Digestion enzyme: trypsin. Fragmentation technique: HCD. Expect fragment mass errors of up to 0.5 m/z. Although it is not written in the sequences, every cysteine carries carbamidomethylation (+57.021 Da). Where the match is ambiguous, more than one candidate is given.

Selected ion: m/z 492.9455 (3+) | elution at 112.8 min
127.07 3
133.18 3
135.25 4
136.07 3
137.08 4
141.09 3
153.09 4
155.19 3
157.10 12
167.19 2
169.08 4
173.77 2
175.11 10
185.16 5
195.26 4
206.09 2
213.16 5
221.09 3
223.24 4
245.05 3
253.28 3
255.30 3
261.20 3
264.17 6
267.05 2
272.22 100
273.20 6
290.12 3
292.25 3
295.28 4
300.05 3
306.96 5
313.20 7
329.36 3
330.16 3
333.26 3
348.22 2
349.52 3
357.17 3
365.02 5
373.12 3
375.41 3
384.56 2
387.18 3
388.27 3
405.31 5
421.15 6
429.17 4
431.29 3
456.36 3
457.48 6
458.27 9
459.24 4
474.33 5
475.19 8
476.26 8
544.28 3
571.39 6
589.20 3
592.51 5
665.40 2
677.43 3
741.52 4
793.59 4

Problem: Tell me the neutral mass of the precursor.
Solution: Neutral mass: 1475.815 Da; formula: (m/z − 1.00728) × 3.

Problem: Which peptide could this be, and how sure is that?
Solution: AIQYLFGLLADPR, probability 99%

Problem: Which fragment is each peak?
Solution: 272.22 [y2] | 175.11 [y1] | 458.27 [y4] | 476.26 [b4] | 313.20 [b3] | 185.16 [b2] | 741.52 [y7] | 387.18 [y3] | 167.19 [b2-H2O]

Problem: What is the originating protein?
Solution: DNA-directed RNA polymerase subunit beta (rpoB, Q9RVV9), residues 268 to 280.